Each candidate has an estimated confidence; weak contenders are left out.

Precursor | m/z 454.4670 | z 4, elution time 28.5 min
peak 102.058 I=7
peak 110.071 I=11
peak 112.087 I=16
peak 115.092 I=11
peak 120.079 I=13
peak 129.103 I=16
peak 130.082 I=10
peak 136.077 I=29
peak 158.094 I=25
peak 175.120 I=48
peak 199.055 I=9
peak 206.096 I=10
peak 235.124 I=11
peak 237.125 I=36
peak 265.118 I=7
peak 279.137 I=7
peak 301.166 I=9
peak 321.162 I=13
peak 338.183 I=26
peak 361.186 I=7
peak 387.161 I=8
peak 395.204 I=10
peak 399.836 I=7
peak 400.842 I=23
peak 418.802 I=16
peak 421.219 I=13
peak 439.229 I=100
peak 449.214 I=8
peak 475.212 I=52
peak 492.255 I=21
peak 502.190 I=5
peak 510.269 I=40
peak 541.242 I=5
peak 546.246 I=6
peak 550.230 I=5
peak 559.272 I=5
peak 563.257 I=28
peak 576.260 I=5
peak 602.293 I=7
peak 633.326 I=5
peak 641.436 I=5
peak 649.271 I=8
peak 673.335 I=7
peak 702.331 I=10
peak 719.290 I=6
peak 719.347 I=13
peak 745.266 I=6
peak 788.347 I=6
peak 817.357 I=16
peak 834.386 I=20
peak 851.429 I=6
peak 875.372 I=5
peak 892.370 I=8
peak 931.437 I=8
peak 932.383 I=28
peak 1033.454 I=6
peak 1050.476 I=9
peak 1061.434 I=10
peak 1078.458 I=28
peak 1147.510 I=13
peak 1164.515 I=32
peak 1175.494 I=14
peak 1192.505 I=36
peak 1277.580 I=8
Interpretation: GSRFDRDDENLATYR [0.99]
Mods: none | Theoretical neutral mass: 1813.8343 Da | Matched intensity: 65% | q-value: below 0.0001 | Order not fixed by the main ion series: G1-R3, F4-D5, R6-D7
Assignments:
- 175.120: y1 +R
- 338.183: y2 +Y
- 439.229: y3 +T
- 510.269: y4 +A
- 301.166: b3 +GSR
- 563.257: b5 +FD
- 834.386: b7 +RD
- 475.212: b8++ +D
- 1078.458: b9 +E
- 1192.505: b10 +N
- 158.094: y1-NH3
- 321.162: y2-NH3
- 421.219: y3-H2O
- 492.255: y4-H2O
- 702.331: b6-NH3
- 817.357: b7-NH3
- 932.383: b8-NH3
- 1061.434: b9-NH3
- 1175.494: b10-NH3
- 237.125: int. TY-CO
- 265.118: int. TY
- 387.161: int. DRD
- 502.190: int. DRDD
- 112.087: imm(R-NH3)
- 120.079: imm(F)
- 136.077: imm(Y)

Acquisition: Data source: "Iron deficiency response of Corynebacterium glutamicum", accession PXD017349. This one is from Corynebacterium glutamicum ATCC 13032. Conditions of this sample: strain: ATCC 13032; genotype: wild type; material: cells; medium: glucose minimal medium; time: late exponential phase; treatment: regular iron; dose: 36 µM iron. Protease: trypsin. Recorded on TripleTOF 6600.